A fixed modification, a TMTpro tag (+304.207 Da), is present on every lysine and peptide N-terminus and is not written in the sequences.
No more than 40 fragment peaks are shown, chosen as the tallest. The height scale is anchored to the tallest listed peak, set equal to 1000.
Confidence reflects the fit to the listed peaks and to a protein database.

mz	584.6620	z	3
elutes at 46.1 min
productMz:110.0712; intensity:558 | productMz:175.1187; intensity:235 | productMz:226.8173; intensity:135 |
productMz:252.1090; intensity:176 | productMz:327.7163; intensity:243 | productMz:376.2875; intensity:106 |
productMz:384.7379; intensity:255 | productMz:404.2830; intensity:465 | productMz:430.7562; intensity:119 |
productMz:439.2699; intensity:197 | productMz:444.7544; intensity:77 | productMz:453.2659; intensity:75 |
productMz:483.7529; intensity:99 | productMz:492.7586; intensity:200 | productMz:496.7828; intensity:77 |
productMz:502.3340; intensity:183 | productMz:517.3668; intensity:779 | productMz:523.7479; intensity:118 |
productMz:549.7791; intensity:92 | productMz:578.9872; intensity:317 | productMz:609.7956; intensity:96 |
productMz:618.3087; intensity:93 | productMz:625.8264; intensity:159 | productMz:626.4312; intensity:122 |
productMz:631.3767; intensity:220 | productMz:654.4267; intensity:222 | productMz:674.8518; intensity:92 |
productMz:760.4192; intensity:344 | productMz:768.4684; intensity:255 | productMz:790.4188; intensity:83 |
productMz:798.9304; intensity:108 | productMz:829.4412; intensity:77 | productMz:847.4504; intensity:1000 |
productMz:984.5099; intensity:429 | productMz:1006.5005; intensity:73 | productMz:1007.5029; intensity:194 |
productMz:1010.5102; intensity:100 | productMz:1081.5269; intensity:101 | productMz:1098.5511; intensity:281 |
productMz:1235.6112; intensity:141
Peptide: VLHNHSEELTLR
Posterior probability: 0.99
Modified residues: only the fixed ones
Mass error: -0.5 ppm
Precursor neutral mass: 1750.964 Da
Annotation: y7 (847.4504), b2 (517.3668), imm(H) (110.0712), b1 (404.2830), y8 (984.5099), y6 (760.4192), prec-17^3 (578.9872), y9 (1098.5511), b4 (768.4684), b4^2 (384.7379), b3^2 (327.7163), y1 (175.1187), b3 (654.4267), y5 (631.3767), y8^2 (492.7586), y4 (502.3340), int(HN) (252.1090), b8^2 (625.8264), y10 (1235.6112), a3 (626.4312), a1 (376.2875), y9-17 (1081.5269), y8-18^2 (483.7529), y10-17^2 (609.7956), y10^2 (618.3087), y11^2 (674.8518), y9^2 (549.7791), y7-18 (829.4412), b5-17^2 (444.7544), b6^2 (496.7828), b5^2 (453.2659)

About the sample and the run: The digestion used trypsin. MS/MS acquired on Orbitrap Fusion Lumos.